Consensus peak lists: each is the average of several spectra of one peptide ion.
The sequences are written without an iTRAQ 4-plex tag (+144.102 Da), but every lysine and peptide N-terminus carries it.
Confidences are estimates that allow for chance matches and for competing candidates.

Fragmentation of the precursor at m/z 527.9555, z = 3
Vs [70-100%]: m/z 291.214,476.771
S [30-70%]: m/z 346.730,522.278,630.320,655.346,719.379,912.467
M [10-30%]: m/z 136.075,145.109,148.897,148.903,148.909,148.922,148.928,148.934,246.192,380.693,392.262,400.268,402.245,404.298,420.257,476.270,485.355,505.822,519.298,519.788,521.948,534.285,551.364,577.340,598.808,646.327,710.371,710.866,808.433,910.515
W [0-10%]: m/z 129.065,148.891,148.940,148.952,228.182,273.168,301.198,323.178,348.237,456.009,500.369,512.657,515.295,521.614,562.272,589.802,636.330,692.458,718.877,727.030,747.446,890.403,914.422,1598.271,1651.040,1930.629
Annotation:
m/z 291.214: y1 +K
m/z 420.257: y2 +E
m/z 692.458: y3 +K
m/z 346.730: y3++
m/z 476.771: y5++ +ME
m/z 534.285: y6++ +D
m/z 598.808: y7++ +E
m/z 655.346: y8++ +I
m/z 273.168: b1 +Q
m/z 515.295: b3 +IE
m/z 630.320: b4 +D
m/z 890.403: b6 +ME
m/z 646.327: b8++ +KE
m/z 402.245: y2-H2O
m/z 589.802: y7-H2O++
m/z 521.948: p-H2O+++
m/z 522.278: p-NH3+++
m/z 145.109: tag ion
Peptide call: QIEDMEKEK, 99%
Calculated monoisotopic mass: 1580.8445 Da
Share of listed intensity explained: 45%
Bonds covered: 7 of 8
Order not fixed by the main ion series: M5-E6

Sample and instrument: Sample from Plasmodium falciparum. The fragments were produced by HCD.